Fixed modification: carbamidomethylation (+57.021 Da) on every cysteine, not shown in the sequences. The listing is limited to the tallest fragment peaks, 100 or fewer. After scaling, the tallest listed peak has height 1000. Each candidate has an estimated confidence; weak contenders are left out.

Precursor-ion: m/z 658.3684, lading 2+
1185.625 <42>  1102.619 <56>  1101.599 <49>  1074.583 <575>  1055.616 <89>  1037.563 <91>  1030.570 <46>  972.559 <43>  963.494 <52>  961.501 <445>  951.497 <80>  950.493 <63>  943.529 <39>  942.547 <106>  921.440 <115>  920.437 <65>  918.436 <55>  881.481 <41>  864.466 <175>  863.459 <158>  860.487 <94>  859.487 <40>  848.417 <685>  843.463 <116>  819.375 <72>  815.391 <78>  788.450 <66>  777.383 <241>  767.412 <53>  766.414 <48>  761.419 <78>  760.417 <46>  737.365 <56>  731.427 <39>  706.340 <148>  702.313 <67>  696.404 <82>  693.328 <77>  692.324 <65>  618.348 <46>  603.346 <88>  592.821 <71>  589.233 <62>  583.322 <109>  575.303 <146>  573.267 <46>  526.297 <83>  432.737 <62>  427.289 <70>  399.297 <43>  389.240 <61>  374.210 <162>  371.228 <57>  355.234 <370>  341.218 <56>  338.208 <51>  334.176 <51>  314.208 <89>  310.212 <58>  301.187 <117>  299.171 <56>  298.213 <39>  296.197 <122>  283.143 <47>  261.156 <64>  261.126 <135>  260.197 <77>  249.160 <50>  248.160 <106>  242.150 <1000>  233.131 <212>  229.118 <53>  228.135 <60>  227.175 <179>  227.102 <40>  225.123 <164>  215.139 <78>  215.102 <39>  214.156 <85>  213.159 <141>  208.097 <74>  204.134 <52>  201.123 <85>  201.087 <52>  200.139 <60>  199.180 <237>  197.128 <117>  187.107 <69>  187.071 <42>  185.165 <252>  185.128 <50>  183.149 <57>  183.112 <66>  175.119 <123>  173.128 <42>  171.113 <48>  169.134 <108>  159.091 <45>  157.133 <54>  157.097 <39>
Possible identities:
* LQLIAAMGEEIK - almost certain, 99%
Modifications: none
Chemical formula: C58H102N14O18S
Calculated mass: 1314.7217 Da
Error: +0.4 ppm
Explained intensity: 39%
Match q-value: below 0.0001
Measured neutral mass: 1314.722 Da
Order not shown by the fragments: L1-Q2, G8-E9, I11-K12
Matched peaks:
- a2, 214.16
- b2-NH3, 225.12
- b2, 242.15
- y2, 260.20
- int LIA, 298.21
- b3-NH3, 338.21
- b3, 355.23
- y3-H2O, 371.23
- y3, 389.24
- y5, 575.30
- y11-H2O(2+), 592.82
- y6, 706.34
- y7, 777.38
- y8, 848.42
- y9, 961.50
- y10, 1074.58
- y11-NH3, 1185.63

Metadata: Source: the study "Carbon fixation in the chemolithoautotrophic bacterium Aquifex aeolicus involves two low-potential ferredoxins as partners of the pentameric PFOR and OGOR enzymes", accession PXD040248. Sample species: Aquifex aeolicus. The sample: strain: VF5; material: cells; medium: SME mineral medium with thiosulfate under H2/CO2; time: late exponential phase; extract: total protein extract (5% SDS), S-Trap digestion. The protease used was trypsin. Acquisition details: instrument Q Exactive, fragmentation HCD.